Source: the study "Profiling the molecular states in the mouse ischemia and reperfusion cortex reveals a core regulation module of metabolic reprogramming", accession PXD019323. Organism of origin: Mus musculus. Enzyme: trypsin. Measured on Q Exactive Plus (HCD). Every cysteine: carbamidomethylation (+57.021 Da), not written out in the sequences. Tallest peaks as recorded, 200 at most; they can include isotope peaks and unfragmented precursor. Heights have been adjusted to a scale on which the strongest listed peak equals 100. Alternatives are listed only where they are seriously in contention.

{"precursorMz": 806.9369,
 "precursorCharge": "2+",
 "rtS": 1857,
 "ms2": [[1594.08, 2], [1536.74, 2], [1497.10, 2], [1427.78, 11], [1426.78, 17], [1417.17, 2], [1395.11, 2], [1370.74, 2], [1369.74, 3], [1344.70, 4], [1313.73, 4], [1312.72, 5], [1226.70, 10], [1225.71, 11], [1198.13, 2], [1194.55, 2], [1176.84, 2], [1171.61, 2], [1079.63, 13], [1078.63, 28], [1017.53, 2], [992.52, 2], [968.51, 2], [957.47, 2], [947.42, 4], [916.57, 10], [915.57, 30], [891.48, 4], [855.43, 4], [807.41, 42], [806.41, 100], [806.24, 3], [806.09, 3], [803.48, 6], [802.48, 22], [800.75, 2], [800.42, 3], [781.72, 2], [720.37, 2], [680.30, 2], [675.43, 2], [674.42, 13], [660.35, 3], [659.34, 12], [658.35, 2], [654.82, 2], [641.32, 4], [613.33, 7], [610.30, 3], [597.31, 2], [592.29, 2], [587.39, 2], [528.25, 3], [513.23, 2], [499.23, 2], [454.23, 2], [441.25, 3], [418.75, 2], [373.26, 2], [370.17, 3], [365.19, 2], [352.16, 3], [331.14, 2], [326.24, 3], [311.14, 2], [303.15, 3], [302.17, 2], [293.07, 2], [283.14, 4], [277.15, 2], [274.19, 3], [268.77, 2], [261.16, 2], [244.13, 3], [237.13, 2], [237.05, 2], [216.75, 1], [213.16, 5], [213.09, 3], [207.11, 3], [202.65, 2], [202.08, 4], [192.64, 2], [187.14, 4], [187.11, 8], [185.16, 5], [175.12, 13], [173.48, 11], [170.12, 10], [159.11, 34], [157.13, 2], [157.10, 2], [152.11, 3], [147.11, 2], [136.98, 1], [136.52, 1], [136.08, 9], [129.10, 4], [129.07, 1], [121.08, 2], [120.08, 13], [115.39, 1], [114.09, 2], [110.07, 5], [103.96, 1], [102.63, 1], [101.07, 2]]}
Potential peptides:
#1 SVGGSFYLQSK(+86.04)VVR - 90%
Modified residues: hydroxyisobutyrylation on K11 | Error: -1.7 ppm | Share of listed intensity explained: 44% | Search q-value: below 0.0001 | Stretches of unproven order: S1-V2
Fragment matches: 101.07 imm(Q), 120.08 imm(F), 121.08 imm(F) isotope, 136.08 imm(Y), 159.11 a2, 175.12 y1, 187.11 b2, 202.08 int(GGS), 244.13 b3, 274.19 y2, 277.15 int(YL), 283.14 b4-H2O, 370.17 b5-H2O, 373.26 y3, 587.39 y4, 674.42 y5, 675.43 y5 isotope, 680.30 b7-H2O, 802.48 y6, 803.48 y6 isotope, 915.57 y7, 916.57 y7 isotope, 1078.63 y8, 1079.63 y8 isotope, 1225.71 y9, 1312.72 y10, 1313.73 y10 isotope, 1369.74 y11, 1370.74 y11 isotope, 1426.78 y12, 1427.78 y12 isotope